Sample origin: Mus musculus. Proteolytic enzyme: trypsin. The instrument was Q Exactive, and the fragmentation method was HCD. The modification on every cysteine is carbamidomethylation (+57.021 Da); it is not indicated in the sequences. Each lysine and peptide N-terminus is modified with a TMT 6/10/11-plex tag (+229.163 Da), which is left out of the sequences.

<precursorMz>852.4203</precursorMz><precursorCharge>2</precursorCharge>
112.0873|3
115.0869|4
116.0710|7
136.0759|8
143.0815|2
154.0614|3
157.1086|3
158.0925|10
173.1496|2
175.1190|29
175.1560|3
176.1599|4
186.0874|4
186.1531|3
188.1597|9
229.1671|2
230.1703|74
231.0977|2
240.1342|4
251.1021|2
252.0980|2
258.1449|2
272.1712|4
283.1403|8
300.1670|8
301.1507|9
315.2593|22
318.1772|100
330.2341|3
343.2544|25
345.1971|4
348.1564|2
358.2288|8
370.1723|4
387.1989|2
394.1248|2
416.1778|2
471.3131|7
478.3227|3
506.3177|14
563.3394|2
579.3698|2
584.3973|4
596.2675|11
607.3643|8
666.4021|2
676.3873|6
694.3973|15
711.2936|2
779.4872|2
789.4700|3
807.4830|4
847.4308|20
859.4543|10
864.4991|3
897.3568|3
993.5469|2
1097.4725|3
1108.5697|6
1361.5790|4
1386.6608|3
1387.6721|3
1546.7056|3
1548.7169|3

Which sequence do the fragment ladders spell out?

A precursor at m/z 852.4203 with charge 2+ means a neutral mass of 1702.826 Da.

y series (read from the C-terminus; start 19.018, water plus a proton):
y1 175.1190: +156.1012 = R
y2 318.1772: +143.0582 = E(+14.02)
y4 596.2675: +278.0903 = tentatively D + Y, or F + M, or M + M(+15.99), order unknown
y5 711.2936: +115.0261 = D
y? 897.3568: +186.0632 = tentatively W, or A + D, or E + G, order unknown
y? 1097.4725: +200.1157 = tentatively L/I + S, or T + V, order unknown
y? 1361.5790: +264.1065 = tentatively T + Y, order unknown
Gap between the last y ion and the whole peptide (MH+): 342.25 = L/I with the terminal +229.16

b series from the N-terminal end, starting value H+ (1.007):
b1 343.2544: +342.2471 = L/I with the terminal +229.16
b2 506.3177: +163.0633 = Y
b3 607.3643: +101.0466 = T
b4 694.3973: +87.0330 = S
b5 807.4830: +113.0857 = L/I
b6 864.4991: +57.0161 = G
b7 993.5469: +129.0478 = E
b8 1108.5697: +115.0228 = D
b10 1386.6608: +278.0911 = tentatively D + Y, or F + M, or M + M(+15.99), order unknown
Subtract the last b ion from the whole peptide (MH+, less water): 299.16 = tentatively L/I + W, order unknown

What the steps support is LYTSLGED(278.0911 Da)E[+14.0157]R; they leave the rest open. L stands for leucine or isoleucine, which have the same mass.

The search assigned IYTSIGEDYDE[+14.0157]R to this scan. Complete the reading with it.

YD weighs 278.090, for the gap of 278.0911.
Peptide mass: 1702.825 Da (calculated).

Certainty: fairly high
Peak annotations:
- y2, 318.1772
- cleaved tag, 230.1703
- y1, 175.1190
- b1, 343.2544
- a1, 315.2593
- b4, 694.3973
- b2, 506.3177
- y4, 596.2675
- y1-NH3, 158.0925
- y2-NH3, 301.1507
- b3, 607.3643
- immonium Y, 136.0759
- y2-H2O, 300.1670
- b4-H2O, 676.3873
- b8, 1108.5697
- SIG-H2O internal, 240.1342
- y11, 1361.5790
- b5, 807.4830
- b6, 864.4991
- y7, 897.3568
- b10 13C, 1387.6721
- immonium R-NH3, 112.0873
- b5-H2O, 789.4700
- a2, 478.3227
- y9, 1097.4725
- b10, 1386.6608
- y1-H2O, 157.1086
- a5, 779.4872
- y5, 711.2936
- b7, 993.5469
- SIG internal, 258.1449
- a3, 579.3698
- a4, 666.4021
- DYD internal, 394.1248
- y3-NH3, 416.1778